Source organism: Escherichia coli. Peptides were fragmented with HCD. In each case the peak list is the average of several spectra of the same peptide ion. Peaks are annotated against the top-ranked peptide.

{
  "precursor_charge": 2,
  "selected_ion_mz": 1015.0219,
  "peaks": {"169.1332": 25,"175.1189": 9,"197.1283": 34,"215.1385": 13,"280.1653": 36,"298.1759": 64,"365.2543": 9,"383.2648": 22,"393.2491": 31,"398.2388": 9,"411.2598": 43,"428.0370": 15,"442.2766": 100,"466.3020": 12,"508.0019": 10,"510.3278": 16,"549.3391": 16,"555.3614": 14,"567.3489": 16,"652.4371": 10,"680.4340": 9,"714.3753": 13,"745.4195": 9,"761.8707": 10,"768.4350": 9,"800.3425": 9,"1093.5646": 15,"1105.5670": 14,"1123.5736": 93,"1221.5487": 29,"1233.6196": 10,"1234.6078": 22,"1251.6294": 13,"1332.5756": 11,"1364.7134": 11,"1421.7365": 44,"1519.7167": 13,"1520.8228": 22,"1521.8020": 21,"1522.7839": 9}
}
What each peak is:
175.1189 y1 +R
442.2766 y4 +PGI
555.3614 y5 +I
1221.5487 y11
1519.7167 y14 +GLQ
197.1283 b2 +PV
298.1759 b3 +T
411.2598 b4 +I
510.3278 b5 +V
567.3489 b6 +G
680.4340 b7 +L
768.4350 y8-H3PO4
1123.5736 y11-H3PO4
1251.6294 y12-H3PO4
1332.5756 y12-NH3
1364.7134 y13-H3PO4
1421.7365 y14-H3PO4
280.1653 b3-H2O
393.2491 b4-H2O
549.3391 b6-H2O
169.1332 a2
383.2648 a4
652.4371 a7
215.1385 internal TI
398.2388 internal VGLQ
Suggested sequence: PVTIVGLQPEEGSS[Phospho]IPGIR
Posterior probability: 0.50
Alternatives: PVTIVGLQPEEGS[Phospho]SIPGIR (confidence 0.45)
Positional isomers that this scan does not fully resolve.
Protein match: Cysteine synthase B (cysM, P16703)
Residues: 192-210
Organism: Escherichia coli